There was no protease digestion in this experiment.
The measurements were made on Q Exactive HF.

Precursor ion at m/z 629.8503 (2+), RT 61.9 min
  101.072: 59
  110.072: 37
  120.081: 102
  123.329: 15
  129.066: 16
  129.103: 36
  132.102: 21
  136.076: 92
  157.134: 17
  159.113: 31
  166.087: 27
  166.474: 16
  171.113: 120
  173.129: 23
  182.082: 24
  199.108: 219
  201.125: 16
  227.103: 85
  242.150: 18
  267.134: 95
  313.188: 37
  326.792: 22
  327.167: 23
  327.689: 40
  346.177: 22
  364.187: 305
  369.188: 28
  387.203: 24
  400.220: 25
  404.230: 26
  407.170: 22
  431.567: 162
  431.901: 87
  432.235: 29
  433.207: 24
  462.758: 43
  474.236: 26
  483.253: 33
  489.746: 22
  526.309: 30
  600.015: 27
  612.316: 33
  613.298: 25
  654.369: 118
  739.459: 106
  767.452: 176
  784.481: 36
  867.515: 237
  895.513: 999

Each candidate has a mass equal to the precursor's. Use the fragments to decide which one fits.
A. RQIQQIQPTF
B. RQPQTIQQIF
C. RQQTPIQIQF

(A)
How many b and y ions match? 8 for A, 1 for B and 1 for C.

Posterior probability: 99%
Fragment assignments:
101.07: imm Q
120.08: imm F
166.09: y1
171.11: internal PT-CO
199.11: internal PT
242.15: internal QI
267.13: y2
327.17: internal QPT
327.69: b5^2
346.18: y3-H2O
364.19: y3
474.24: y4-H2O
526.31: b4
654.37: b5
739.46: a6
767.45: b6
867.52: a7
895.51: b7